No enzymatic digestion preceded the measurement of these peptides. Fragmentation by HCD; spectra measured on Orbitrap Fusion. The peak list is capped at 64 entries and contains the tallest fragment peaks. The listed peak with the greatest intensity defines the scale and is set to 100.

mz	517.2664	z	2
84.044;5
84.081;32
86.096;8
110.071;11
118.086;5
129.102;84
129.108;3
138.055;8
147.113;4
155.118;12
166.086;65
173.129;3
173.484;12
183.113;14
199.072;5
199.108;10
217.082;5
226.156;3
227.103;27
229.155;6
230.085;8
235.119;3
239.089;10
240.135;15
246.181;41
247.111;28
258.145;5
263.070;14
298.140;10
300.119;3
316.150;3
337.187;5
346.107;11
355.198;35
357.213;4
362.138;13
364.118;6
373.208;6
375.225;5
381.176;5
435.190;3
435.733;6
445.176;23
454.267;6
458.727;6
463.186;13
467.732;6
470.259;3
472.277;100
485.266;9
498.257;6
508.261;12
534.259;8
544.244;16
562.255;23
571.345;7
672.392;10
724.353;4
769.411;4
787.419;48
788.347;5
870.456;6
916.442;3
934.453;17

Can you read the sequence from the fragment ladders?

With m/z 517.2664 and charge 2+, the precursor has a neutral mass of 1032.518 Da.

y series (read from the C-terminus; start 19.018, water plus a proton):
y1 118.086: +99.068 = V
y2 246.181: +128.095 = K
y3 375.225: +129.044 = E
y4 472.277: +97.052 = P
y5 571.345: +99.068 = V
y6 672.392: +101.047 = T
y7 787.419: +115.027 = D
y8 934.453: +147.034 = M(+15.99)
What remains between the final y ion and the whole peptide (MH+)? 99.07 = V

b series read N-terminus first; origin at a proton (1.007):
b2 247.111: +246.104 = a gap that fits M(+15.99) + V (order open)
b3 362.138: +115.027 = D
b4 463.186: +101.048 = T
b5 562.255: +99.069 = V
b7 788.347: +226.092 = a gap that fits E + P (order open)
b8 916.442: +128.095 = K
Mass difference, last b ion to MH+ minus H2O: 99.07 = V

The peptide assignment is VM(ox)DTVPEKV, for which the calculated mass is 1032.516 Da.

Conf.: 99%
Ions assigned:
* 118.086 = y1
* 246.181 = y2
* 375.225 = y3
* 472.277 = y4
* 571.345 = y5
* 672.392 = y6
* 787.419 = y7
* 934.453 = y8
* 467.732 = y8++
* 247.111 = b2
* 362.138 = b3
* 463.186 = b4
* 562.255 = b5
* 788.347 = b7
* 916.442 = b8
* 458.727 = b8++
* 229.155 = y2-NH3
* 357.213 = y3-H2O
* 454.267 = y4-H2O
* 769.411 = y7-H2O
* 870.456 = y8-CH4SO
* 435.733 = y8-CH4SO++
* 183.113 = b2-CH4SO
* 298.140 = b3-CH4SO
* 445.176 = b4-H2O
* 498.257 = b5-CH4SO
* 544.244 = b5-H2O
* 724.353 = b7-CH4SO
* 435.190 = a4
* 534.259 = a5
* 485.266 = p-CH4SO++
* 508.261 = p-H2O++
* 199.072 = internal DT-H2O
* 199.108 = internal PE-CO
* 217.082 = internal DT
* 227.103 = internal PE
* 240.135 = internal EK-H2O
* 258.145 = internal EK
* 263.070 = internal M(ox)D
* 316.150 = internal DTV
* 337.187 = internal PEK-H2O
* 346.107 = internal M(ox)DT-H2O
* 355.198 = internal PEK
* 364.118 = internal M(ox)DT
* 84.044 = imm. E-H2O
* 84.081 = imm. K-NH3